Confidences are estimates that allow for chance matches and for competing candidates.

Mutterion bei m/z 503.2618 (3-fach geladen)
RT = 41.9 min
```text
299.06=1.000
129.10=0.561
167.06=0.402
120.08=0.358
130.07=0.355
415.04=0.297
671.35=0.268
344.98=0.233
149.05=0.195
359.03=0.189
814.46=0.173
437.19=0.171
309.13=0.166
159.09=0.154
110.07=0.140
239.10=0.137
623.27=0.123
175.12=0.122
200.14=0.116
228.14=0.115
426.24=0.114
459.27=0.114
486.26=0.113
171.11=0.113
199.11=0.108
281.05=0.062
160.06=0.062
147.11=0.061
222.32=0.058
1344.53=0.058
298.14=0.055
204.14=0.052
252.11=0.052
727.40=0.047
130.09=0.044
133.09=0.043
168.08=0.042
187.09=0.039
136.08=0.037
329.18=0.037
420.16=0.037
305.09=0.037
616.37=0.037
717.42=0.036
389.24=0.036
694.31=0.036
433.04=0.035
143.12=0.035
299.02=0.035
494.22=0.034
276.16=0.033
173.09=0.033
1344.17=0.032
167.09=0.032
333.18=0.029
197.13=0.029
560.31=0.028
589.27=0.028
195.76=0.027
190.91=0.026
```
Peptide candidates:
* (cam)-NHQWAPTLNIEK [tentative]
* NH(cam)QWAPTLNIEK [speculative]
The peaks do not settle the modification site.
Observed mass: 1506.764 Da
Fragment annotation, taking the likeliest candidate: [(110.07, "imm H"), (129.10, "y1-H2O"), (130.09, "y1-NH3"), (147.11, "y1"), (159.09, "imm W"), (276.16, "y2"), (309.13, "b2"), (389.24, "y3"), (420.16, "b3-NH3"), (437.19, "b3"), (486.26, "y4-NH3"), (616.37, "y5"), (623.27, "b4"), (694.31, "b5"), (717.42, "y6"), (814.46, "y7")]

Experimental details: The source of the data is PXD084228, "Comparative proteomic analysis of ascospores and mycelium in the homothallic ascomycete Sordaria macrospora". Species sampled: Sordaria macrospora. Conditions of this sample: genotype: wild type; medium: SWG medium. Digestion of the proteins employed trypsin. The instrument was Q Exactive HF, and the fragmentation method was HCD.